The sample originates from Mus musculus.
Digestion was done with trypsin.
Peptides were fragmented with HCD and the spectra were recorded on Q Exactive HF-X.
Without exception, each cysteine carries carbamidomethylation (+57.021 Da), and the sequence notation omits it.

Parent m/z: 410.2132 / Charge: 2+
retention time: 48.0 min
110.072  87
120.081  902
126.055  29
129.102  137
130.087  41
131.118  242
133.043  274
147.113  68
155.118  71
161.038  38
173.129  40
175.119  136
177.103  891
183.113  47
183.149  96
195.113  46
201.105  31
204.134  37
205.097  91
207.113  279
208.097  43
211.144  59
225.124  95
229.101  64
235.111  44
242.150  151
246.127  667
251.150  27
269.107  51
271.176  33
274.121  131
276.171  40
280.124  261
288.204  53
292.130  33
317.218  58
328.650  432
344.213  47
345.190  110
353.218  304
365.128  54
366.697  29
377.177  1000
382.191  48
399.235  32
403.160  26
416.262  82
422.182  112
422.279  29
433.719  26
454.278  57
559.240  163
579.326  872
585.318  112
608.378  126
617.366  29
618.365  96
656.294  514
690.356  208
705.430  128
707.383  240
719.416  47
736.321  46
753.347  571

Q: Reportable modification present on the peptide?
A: No, there is none to report.

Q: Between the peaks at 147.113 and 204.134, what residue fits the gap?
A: Measured gap 57.021 versus residue mass 57.021: a match to glycine (G).

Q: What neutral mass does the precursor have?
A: Neutral mass = 2 × (m/z − 1.00728) = 818.412 Da.

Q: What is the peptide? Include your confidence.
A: SFMHIGK, confident

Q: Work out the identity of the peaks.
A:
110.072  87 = immonium H
120.081  902 = immonium F
126.055  29 = none
129.102  137 = y1-H2O
130.087  41 = y1-NH3
131.118  242 = none
133.043  274 = none
147.113  68 = y1
155.118  71 = none
161.038  38 = none
173.129  40 = none
175.119  136 = none
177.103  891 = none
183.113  47 = none
183.149  96 = none
195.113  46 = none
201.105  31 = none
204.134  37 = y2
205.097  91 = none
207.113  279 = a2
208.097  43 = none
211.144  59 = none
225.124  95 = none
229.101  64 = none
235.111  44 = b2
242.150  151 = none
246.127  667 = none
251.150  27 = none
269.107  51 = none
271.176  33 = none
274.121  131 = none
276.171  40 = none
280.124  261 = none
288.204  53 = none
292.130  33 = none
317.218  58 = y3
328.650  432 = none
344.213  47 = none
345.190  110 = none
353.218  304 = none
365.128  54 = none
366.697  29 = y6^2
377.177  1000 = none
382.191  48 = none
399.235  32 = none
403.160  26 = none
416.262  82 = none
422.182  112 = none
422.279  29 = none
433.719  26 = none
454.278  57 = y4
559.240  163 = none
579.326  872 = none
585.318  112 = y5
608.378  126 = none
617.366  29 = none
618.365  96 = none
656.294  514 = none
690.356  208 = none
705.430  128 = none
707.383  240 = none
719.416  47 = none
736.321  46 = none
753.347  571 = none
Likely interfering peptide: GFCLPPHCSR (3+), giving 175.119 = y1; 205.097 = b2; 365.128 = b3; 422.182 = y3; 559.240 = y4; 656.294 = y5; 753.347 = y6